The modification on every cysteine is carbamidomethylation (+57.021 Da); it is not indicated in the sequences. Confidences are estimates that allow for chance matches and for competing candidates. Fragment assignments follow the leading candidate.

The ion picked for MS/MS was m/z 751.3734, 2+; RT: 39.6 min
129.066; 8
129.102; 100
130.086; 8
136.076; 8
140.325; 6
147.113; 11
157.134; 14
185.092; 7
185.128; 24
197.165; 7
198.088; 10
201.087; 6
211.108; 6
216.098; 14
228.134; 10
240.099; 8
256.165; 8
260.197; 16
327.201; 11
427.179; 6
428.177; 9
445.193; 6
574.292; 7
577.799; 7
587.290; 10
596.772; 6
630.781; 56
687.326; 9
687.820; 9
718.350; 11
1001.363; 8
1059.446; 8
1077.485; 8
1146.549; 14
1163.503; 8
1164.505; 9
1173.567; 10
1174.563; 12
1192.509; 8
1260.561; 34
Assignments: 147.11 is y1+ +K, 260.20 is y2+ +L, 718.35 is y6+, 1163.50 is y10+, 1260.56 is y11+ +P, 630.78 is y11++, 687.33 is y12++ +L, 129.10 is y1-H2O+, 130.09 is y1-NH3+, 1059.45 is y9-NH3+, 428.18 is PSQD internal, 1164.51 is y10+ 13C
Match: KLPSQDDEAEELK (0.99)
Calculated mass: 1500.7308 Da
Share of listed intensity explained: 52%
Bonds covered: 6 of 12
Source protein: Cyclic nucleotide-gated channel beta-1 (Cngb1, E1AZ71)
Observed mass: 1500.732 Da

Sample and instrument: This one is from Mus musculus. The sample: material: retina; genotype: wild type; health: healthy; time: postnatal day 38; setting: dark rearing to postnatal day 28, then cyclic light rearing for 9 days; sex: male. Enzyme used for proteolysis: trypsin. Peptides were fragmented with HCD and the spectra were recorded on Q Exactive.